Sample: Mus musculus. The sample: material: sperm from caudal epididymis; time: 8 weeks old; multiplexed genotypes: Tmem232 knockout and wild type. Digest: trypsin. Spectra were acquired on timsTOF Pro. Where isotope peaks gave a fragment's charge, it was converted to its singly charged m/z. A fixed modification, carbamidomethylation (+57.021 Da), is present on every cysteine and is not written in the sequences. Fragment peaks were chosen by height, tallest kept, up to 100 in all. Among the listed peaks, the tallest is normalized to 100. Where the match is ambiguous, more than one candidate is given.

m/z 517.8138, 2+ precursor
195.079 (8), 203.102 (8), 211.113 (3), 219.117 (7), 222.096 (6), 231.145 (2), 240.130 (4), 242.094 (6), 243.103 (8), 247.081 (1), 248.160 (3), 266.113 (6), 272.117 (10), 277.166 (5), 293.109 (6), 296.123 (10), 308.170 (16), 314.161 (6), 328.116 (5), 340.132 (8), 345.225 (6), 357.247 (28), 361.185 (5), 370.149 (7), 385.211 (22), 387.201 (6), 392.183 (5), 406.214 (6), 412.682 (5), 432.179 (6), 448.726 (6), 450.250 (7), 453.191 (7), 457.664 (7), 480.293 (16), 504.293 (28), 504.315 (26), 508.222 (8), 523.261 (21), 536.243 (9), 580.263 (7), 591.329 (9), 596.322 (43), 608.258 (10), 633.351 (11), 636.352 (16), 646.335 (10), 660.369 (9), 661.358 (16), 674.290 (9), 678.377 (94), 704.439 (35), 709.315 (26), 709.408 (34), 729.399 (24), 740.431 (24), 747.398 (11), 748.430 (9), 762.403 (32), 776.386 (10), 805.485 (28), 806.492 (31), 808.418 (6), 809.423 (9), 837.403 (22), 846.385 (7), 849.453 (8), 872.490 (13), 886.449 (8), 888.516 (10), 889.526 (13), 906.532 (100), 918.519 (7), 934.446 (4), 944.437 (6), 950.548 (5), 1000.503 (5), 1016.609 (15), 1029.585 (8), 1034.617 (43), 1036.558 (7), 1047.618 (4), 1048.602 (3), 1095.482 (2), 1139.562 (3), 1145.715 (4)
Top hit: KTTSLFPIK (firm, 98%)
Modifications: none; Molecular formula: C49H83N11O13; Precursor error: -4.0 ppm; Matched intensity: 33%; From protein: Sorting nexin-1 (Snx1, Q9WV80); Location: 61-69; Organism: Mus musculus; Order not fixed by the main ion series: S4-L5, P7-I8
Assignments: 357.247 is y(3), 504.315 is y(4), 660.369 is b(6)-H2O, 661.358 is b(6)-NH3, 678.377 is b(6), 704.439 is y(6), 805.485 is y(7), 888.516 is b(8), 906.532 is y(8), 1034.617 is parent